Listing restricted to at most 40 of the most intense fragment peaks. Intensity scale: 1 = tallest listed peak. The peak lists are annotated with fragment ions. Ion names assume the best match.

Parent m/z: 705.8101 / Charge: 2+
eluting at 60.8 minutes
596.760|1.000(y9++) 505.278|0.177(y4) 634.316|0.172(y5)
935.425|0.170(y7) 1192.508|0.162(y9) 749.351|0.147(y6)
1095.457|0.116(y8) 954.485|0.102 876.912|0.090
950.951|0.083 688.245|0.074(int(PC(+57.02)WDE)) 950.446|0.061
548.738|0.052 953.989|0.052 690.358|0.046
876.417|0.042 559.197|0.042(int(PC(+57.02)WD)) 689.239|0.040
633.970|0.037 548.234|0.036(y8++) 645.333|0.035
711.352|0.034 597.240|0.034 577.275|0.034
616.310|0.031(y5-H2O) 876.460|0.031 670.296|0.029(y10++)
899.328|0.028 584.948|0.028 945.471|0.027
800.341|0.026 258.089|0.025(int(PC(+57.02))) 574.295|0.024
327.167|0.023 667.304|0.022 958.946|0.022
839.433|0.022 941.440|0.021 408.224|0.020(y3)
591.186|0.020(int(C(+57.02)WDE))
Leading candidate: AFPC(+57.02)WDEPNFK
Confidence: very strong, 99%
Lower-ranked matches: none close
PTMs: carbamidomethylation on C4
Calculated monoisotopic mass: 1409.6074 Da
Bond coverage: 8 of 10
Stretches of unproven order: N9-K11

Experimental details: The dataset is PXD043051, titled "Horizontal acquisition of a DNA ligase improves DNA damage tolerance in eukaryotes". Taxonomy: Adineta vaga. Recorded for this sample: material: whole animal soluble protein extract. The protease used was trypsin. The mass spectrometer was timsTOF Pro.